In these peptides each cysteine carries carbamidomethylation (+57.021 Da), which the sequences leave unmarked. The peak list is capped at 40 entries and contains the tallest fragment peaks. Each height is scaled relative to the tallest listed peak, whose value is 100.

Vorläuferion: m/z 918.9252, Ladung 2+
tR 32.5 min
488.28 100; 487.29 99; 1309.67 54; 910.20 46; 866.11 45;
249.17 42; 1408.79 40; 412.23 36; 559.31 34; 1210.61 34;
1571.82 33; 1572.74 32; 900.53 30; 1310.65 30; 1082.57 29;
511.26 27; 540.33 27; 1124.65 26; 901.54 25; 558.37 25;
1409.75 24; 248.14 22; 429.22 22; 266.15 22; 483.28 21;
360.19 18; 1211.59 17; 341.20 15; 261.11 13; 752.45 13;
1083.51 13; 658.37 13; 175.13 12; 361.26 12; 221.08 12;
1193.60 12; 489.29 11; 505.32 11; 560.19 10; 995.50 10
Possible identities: {"QHYVVQSENPDMAYR": 0.99}
Formula: C79H117N23O26S
Monoisotopic mass: 1835.8261 Da
Precursor mass error: +5.3 ppm
Matched intensity: 53%
Measured neutral mass: 1835.836 Da
Residues the ladder does not order: Q1-H2, E8-N9, P10-D11, M12-Y14
Assignments: y11 (1309.67); precursor-H2O^2+ (910.20); b2-NH3 (249.17); y12 (1408.79); b3-NH3 (412.23); y10 (1210.61); y13 (1571.82); y13 isotope (1572.74); y11 isotope (1310.65); y9 (1082.57); b4-NH3 (511.26); y4 (540.33); y12 isotope (1409.75); b2-H2O (248.14); b3 (429.22); b2 (266.15); y10 isotope (1211.59); y6 (752.45); y9 isotope (1083.51); y1 (175.13); y10-NH3 (1193.60); y8 (995.50)

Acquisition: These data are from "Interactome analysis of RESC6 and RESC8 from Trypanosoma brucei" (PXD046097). Sample: Trypanosoma brucei. The study asks how the organizer protein RESC14 shapes protein interactions within the RNA editing substrate binding complex in Trypanosoma brucei mitochondria. RESC6 and RESC8 were TurboID-tagged in a RESC14 RNAi background, biotinylated mitochondrial proteins were pulled down with streptavidin, and the parental 29-13 cells served as the negative control. Protein cleavage by trypsin. The instrument in this experiment was Orbitrap Fusion Lumos; ions were fragmented by HCD. Fragment masses are of low resolution, good to about 0.5 m/z.